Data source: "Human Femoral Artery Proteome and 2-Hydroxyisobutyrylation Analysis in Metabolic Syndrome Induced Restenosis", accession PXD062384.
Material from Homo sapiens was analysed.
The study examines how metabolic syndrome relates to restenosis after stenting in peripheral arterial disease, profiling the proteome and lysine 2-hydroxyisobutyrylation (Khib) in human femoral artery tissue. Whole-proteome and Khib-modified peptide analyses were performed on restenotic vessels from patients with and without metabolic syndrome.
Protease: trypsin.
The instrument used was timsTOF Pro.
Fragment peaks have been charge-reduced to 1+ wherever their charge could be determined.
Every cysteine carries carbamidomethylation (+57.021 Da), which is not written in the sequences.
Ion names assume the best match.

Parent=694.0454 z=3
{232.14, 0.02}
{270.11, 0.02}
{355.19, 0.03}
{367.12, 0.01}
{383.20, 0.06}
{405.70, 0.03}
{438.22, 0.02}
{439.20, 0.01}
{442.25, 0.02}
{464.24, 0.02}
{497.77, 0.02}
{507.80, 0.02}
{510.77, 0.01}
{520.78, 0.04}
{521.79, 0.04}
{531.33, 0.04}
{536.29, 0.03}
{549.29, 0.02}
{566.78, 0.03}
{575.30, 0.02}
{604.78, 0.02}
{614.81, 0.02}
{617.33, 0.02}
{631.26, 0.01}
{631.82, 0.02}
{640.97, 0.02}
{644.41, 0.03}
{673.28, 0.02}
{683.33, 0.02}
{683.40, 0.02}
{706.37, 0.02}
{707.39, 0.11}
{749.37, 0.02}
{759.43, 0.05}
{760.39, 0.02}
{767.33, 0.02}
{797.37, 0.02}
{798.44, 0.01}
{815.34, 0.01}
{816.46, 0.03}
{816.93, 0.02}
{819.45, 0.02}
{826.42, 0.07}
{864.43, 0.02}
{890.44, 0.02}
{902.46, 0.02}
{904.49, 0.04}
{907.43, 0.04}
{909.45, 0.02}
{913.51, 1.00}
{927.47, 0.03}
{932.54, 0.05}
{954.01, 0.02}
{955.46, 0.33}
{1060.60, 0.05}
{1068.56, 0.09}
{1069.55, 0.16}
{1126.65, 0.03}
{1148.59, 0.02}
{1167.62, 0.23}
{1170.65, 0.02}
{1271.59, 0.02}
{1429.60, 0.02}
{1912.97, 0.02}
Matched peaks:
mz,ion
232.14,y2
531.33,y5
536.29,b4-NH3
575.30,b10-H2O++
644.41,y6
759.43,y7
798.44,y8-H2O
816.46,y8
826.42,b7
913.51,y9
927.47,a8
955.46,b8
1068.56,b9
1167.62,b10
Best candidate: WRPIASDEIVPGDIVSIGR 0.99
Modified residues: none; Formula: C93H150N26O28; Bond coverage: 9 of 18; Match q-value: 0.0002; Measured neutral mass: 2079.114 Da; Order taken from the database: W1-D7, V15-I17, G18-R19